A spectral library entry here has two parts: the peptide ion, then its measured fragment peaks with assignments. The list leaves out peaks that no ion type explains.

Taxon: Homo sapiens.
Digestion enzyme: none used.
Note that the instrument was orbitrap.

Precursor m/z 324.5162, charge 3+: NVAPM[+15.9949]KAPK
<pre>
  70.066 ... 22 <immonium P>
  72.081 ... 23 <immonium V>
  84.082 ... 13 <immonium K-NH3>
  87.056 ... 13 <a1>
  101.108 ... 1 <immonium K>
  129.103 ... 21 <y1-H2O>
  147.113 ... 6 <y1>
  186.124 ... 29 <a2>
  197.093 ... 1 <b2-NH3>
  214.120 ... 4 <b2>
  226.155 ... 5 <y2-H2O>
  244.166 ... 15 <y2>
  295.670 ... 1 <y5++>
  315.203 ... 6 <y3>
  329.176 ... 2 <b6++>
  373.191 ... 3 <internal PM[+15.9949]K>
  443.297 ... 4 <y4>
  444.231 ... 7 <internal APM[+15.9949]K>
  526.338 ... 3 <y5-CH4SO>
  541.281 ... 1 <internal PM[+15.9949]KAP>
  590.334 ... 7 <y5>
  623.387 ... 26 <y6-CH4SO>
  687.385 ... 100 <y6>
  694.424 ... 12 <y7-CH4SO>
  758.423 ... 39 <y7>
</pre>
Certainty: 99%

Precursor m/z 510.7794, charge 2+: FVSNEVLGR
<pre>
  72.082 ... 26 <immonium V>
  84.045 ... 3 <immonium E-H2O>
  87.056 ... 1 <immonium N>
  112.087 ... 2 <immonium R-NH3>
  120.081 ... 44 <immonium F>
  158.093 ... 1 <y1-NH3>
  159.112 ... 2 <internal VS-CO>
  175.120 ... 8 <y1>
  187.108 ... 3 <internal VS>
  201.124 ... 11 <internal EV-CO>
  202.082 ... 1 <internal SN>
  211.107 ... 3 <internal EV-H2O>
  219.150 ... 51 <a2>
  229.119 ... 4 <internal EV>
  232.141 ... 5 <y2>
  247.144 ... 9 <b2>
  331.127 ... 2 <internal SNE>
  345.226 ... 7 <y3>
  430.192 ... 2 <internal VSNE>
  444.294 ... 9 <y4>
  573.340 ... 7 <y5>
  687.379 ... 7 <y6>
  774.412 ... 100 <y7>
  873.486 ... 5 <y8>
</pre>
Certainty: 99%

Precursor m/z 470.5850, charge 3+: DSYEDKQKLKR
<pre>
  102.056 ... 1 <immonium E>
  136.076 ... 29 <immonium Y>
  175.072 ... 20 <a2>
  175.119 ... 12 <y1>
  203.066 ... 6 <b2>
  223.108 ... 9 <internal SY-CO>
  244.131 ... 2 <internal DK>
  251.102 ... 1 <internal SY>
  265.118 ... 3 <internal YE-CO>
  293.114 ... 2 <internal YE>
  303.214 ... 4 <y2>
  328.218 ... 1 <y5-NH3++>
  348.120 ... 3 <b3-H2O>
  392.265 ... 1 <y6-NH3++>
  408.141 ... 2 <internal YED>
  416.298 ... 9 <y3>
  544.396 ... 8 <y4>
  672.453 ... 10 <y5>
  800.554 ... 25 <y6>
  915.571 ... 29 <y7>
  1026.607 ... 32 <y8-H2O>
  1044.625 ... 45 <y8>
  1189.661 ... 5 <y9-H2O>
  1207.679 ... 100 <y9>
  1276.706 ... 4 <y10-H2O>
  1294.711 ... 32 <y10>
</pre>
Certainty: 99%

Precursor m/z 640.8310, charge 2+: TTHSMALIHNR
<pre>
  110.072 ... 38 <immonium H>
  112.088 ... 2 <immonium R-NH3>
  175.121 ... 11 <y1>
  203.104 ... 2 <b2>
  225.099 ... 11 <internal HS>
  239.114 ... 3 <internal TH>
  252.108 ... 1 <internal HN>
  289.163 ... 7 <y2>
  322.152 ... 9 <b3-H2O>
  326.147 ... 1 <internal THS>
  340.162 ... 13 <b3>
  409.190 ... 6 <b4-H2O>
  426.223 ... 13 <y3>
  427.192 ... 9 <b4>
  471.253 ... 2 <y8++>
  539.306 ... 12 <y4>
  558.237 ... 2 <b5>
  581.294 ... 4 <y10-H2O++>
  611.254 ... 1 <b6-H2O>
  629.276 ... 5 <b6>
  631.831 ... 7 <prec-H2O++>
  632.324 ... 6 <prec-NH3++>
  652.388 ... 18 <y5>
  706.394 ... 1 <y6-NH3>
  723.428 ... 33 <y6>
  742.355 ... 3 <b7>
  837.441 ... 2 <b8-H2O>
  854.467 ... 48 <y7>
  923.484 ... 5 <y8-H2O>
  941.498 ... 100 <y8>
  1078.547 ... 79 <y9>
  1179.605 ... 9 <y10>
</pre>
Certainty: 99%

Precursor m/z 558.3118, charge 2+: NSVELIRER
<pre>
  174.088 ... 1 <a2>
  175.119 ... 4 <y1>
  202.083 ... 2 <b2>
  283.140 ... 1 <b3-H2O>
  549.308 ... 2 <prec-H2O++>
  556.324 ... 1 <y4-NH3>
  669.404 ... 2 <y5-NH3>
  686.436 ... 3 <y5>
  798.448 ... 4 <y6-NH3>
  815.470 ... 1 <y6>
  897.514 ... 2 <y7-NH3>
  913.515 ... 1 <a8>
  941.505 ... 2 <b8>
  1001.578 ... 2 <y8>
  1115.622 ... 100 <prec>
</pre>
Certainty: 99%

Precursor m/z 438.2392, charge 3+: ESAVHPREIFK
<pre>
  102.056 ... 11 <a1>
  110.072 ... 41 <immonium H>
  120.081 ... 20 <immonium F>
  129.103 ... 26 <y1-H2O>
  130.087 ... 15 <y1-NH3>
  147.113 ... 16 <y1>
  189.088 ... 2 <a2>
  199.071 ... 5 <b2-H2O>
  294.178 ... 9 <y2>
  308.172 ... 3 <internal AVH>
  454.759 ... 5 <y7-H2O++>
  496.286 ... 5 <internal PREI>
  506.236 ... 6 <b5-H2O>
  583.805 ... 4 <b10++>
  592.334 ... 6 <y10++>
  643.357 ... 14 <internal PREIF>
  772.443 ... 2 <y6-NH3>
  777.396 ... 5 <b7>
  789.462 ... 100 <y6>
  888.429 ... 11 <b8-H2O>
  909.496 ... 3 <y7-NH3>
  926.516 ... 77 <y7>
  1001.505 ... 14 <b9-H2O>
  1025.585 ... 16 <y8>
  1096.629 ... 16 <y9>
</pre>
Certainty: 99%